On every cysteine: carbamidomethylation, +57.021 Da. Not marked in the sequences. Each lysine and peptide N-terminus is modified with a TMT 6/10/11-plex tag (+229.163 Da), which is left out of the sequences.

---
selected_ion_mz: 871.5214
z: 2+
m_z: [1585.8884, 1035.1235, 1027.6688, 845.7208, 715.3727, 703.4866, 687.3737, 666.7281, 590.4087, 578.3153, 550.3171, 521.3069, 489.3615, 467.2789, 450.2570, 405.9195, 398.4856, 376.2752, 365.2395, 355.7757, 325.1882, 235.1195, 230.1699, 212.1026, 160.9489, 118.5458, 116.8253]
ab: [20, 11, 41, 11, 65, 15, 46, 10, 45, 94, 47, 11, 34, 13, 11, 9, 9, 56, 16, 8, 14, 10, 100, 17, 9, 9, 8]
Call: YGQHPNIITLK (prob. 99%)
PTMs: only the fixed ones
Calculated monoisotopic mass: 1741.0292 Da
Precursor error: -0.6 ppm
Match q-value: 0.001
Precursor neutral mass: 1741.028 Da
Order not shown by the fragments: Y1-G2, P5-I7
Annotated peaks: 212.1026 internal-PN, 230.1699 tag ion, 235.1195 internal-HP, 325.1882 internal-PNI, 365.2395 a1, 376.2752 y1, 450.2570 b2, 489.3615 y2, 550.3171 a3, 578.3153 b3, 590.4087 y3, 687.3737 a4, 703.4866 y4, 715.3727 b4, 1027.6688 y7

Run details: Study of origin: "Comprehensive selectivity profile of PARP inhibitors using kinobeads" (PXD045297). Sampled organism(s): Homo sapiens. Sample details: material: lysate mix of HEK293, K-562, HepG2 cells and placenta; method: kinobeads pull-down, TMT labelled. Protease: trypsin.